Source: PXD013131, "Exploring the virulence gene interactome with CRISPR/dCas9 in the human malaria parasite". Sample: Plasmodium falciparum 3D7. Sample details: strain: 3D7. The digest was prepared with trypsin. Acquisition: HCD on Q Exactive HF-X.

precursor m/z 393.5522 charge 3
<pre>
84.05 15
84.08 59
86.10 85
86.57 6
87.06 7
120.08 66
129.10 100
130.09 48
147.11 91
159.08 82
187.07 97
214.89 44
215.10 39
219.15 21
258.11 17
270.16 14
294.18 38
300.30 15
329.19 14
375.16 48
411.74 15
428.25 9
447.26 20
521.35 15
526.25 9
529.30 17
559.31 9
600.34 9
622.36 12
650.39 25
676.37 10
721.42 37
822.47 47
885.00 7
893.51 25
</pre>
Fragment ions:
mz,ion
84.05,Imm-E-H2O
84.08,Imm-K-NH3
120.08,Imm-F
129.10,y1-H2O
130.09,y1-NH3
147.11,y1
215.10,b2
258.11,internal DAA
294.18,y2
411.74,y7^2
428.25,internal AEKV
447.26,y8^2
521.35,y4
650.39,y5
721.42,y6
822.47,y7
893.51,y8
ID: VDAATAEKVFK (99%)
Chemical formula: C53H87N13O17; Calculated monoisotopic mass: 1177.6343 Da; Explained intensity: 57%; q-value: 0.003; Protein match: Immunoglobulin G-binding protein G (spg, P06654); Location: 247-257; Organism: Streptococcus sp.; Peptide ends: one end was not made by the enzyme